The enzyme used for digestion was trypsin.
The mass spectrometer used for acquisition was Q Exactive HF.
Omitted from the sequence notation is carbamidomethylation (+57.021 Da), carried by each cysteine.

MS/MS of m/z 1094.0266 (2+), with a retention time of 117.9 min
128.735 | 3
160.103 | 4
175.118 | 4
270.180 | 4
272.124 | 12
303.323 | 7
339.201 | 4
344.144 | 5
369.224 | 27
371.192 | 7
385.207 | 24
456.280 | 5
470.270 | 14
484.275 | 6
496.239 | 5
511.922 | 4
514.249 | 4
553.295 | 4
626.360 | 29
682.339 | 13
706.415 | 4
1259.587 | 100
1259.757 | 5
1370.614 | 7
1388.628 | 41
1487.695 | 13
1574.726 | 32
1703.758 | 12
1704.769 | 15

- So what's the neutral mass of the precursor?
  The m/z less the proton mass (1.00728), all multiplied by 2, is 2186.039 Da.

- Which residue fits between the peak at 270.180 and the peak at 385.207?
  Taking the difference yields 115.027, in agreement with aspartate (D), residue mass 115.027.

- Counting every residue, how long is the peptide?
  Number of residues: 20.

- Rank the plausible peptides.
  {"LGVDVESVEPYEEDGVTPPR": "confident, 99%"}

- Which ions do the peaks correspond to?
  {"175.118": "y1+", "369.224": "y3+", "470.270": "y4+", "626.360": "y6+", "1259.587": "y11+", "1388.628": "y12+", "1487.695": "y13+", "1574.726": "y14+", "1703.758": "y15+", "270.180": "b3+", "385.207": "b4+", "484.275": "b5+", "1370.614": "y12-H2O+", "682.339": "b7-H2O+", "456.280": "a5+", "272.124": "int. GVD", "344.144": "int. DVE", "371.192": "int. GVDV", "1704.769": "y15+ iso1"}

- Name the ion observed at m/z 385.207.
  It is b4+ at m/z 385.207: the first 4 residues (LGVD), charge 1+.

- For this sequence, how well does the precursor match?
  +0.3 ppm, based on a calculated m/z of 1094.0262.

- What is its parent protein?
  FAD-dependent pyridine nucleotide-disulphide oxidoreductase (NAMH_0806, B9L9A1, Nautilia profundicola), residues 227 to 246.

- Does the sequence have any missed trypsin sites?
  Count: 0.